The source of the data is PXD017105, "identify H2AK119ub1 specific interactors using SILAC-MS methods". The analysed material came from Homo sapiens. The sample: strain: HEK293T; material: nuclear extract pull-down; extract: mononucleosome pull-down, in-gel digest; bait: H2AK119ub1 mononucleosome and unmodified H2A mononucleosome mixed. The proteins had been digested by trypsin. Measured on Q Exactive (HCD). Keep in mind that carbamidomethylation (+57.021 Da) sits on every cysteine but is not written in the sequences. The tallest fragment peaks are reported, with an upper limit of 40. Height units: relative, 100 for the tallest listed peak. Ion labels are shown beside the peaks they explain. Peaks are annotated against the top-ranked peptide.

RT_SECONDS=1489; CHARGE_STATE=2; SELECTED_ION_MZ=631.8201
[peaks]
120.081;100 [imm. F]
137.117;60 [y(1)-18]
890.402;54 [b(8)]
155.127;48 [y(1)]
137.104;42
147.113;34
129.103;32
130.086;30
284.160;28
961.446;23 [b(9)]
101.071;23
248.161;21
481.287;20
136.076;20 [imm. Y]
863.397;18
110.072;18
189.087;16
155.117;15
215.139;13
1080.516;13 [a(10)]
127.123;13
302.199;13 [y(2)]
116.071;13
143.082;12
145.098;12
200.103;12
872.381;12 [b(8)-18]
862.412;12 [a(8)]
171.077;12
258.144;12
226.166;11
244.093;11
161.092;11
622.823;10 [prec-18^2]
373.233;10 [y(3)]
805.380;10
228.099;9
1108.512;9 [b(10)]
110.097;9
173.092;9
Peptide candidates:
1. R[Label:13C(6)15N(4)]PGYGAYDAFK[Label:13C(6)15N(2)] | 25%